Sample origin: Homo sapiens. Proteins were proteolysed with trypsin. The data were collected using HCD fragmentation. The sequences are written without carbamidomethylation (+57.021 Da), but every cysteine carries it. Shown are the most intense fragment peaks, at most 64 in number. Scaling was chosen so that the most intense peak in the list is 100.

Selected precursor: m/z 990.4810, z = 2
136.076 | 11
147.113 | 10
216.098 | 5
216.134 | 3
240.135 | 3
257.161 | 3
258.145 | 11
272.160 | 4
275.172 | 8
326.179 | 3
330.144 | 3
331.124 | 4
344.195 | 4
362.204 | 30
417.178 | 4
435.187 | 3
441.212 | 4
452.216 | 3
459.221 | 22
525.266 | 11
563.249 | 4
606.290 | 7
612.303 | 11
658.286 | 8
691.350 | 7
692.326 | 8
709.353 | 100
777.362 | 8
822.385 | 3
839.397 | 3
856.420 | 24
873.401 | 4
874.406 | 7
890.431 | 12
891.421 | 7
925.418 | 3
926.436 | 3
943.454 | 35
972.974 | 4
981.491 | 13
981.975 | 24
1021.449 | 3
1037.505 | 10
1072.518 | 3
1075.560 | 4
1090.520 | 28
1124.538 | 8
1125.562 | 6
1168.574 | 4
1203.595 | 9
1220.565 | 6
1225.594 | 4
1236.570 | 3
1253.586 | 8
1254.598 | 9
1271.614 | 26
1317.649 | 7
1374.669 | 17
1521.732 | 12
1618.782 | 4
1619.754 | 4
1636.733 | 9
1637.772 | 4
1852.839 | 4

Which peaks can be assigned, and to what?
709.353 -> y6 | 943.454 -> y8 | 362.204 -> y3 | 1090.520 -> y9 | 1271.614 -> b11 | 981.975 -> precursor-NH3++ | 856.420 -> y7 | 459.221 -> b4 | 1374.669 -> y12 | 890.431 -> b8 | 1521.732 -> y13 | 136.076 -> immonium Y | 525.266 -> y4 | 258.145 -> y2-NH3 | 612.303 -> y5 | 147.113 -> y1 | 1037.505 -> b9 | 1203.595 -> y10 | 1254.598 -> b11-H2O iso1 | 692.326 -> y6-NH3 | 777.362 -> b7 | 275.172 -> y2 | 1253.586 -> b11-H2O | 1124.538 -> b10 | 606.290 -> b5 | 691.350 -> y6-H2O | 1317.649 -> y11 | 874.406 -> y15-NH3++ | 216.098 -> int(SQ) | 331.124 -> int(SQD) | 1619.754 -> y14-NH3 | 563.249 -> int(PSYSQ) | 344.195 -> b3 | 873.401 -> b8-NH3 | 441.212 -> b4-H2O | 257.161 -> y2-H2O | 326.179 -> b3-H2O | 926.436 -> y16++ | 216.134 -> b2 | 839.397 -> y7-NH3 | 435.187 -> int(PSYS) | 1072.518 -> y9-H2O

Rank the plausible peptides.
KSQDFGNLFSFPSYSQK (0.99)

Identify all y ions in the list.
y1, y2, y3, y4, y5, y6, y7, y8, y9, y10, y11, y12, y13 and y16.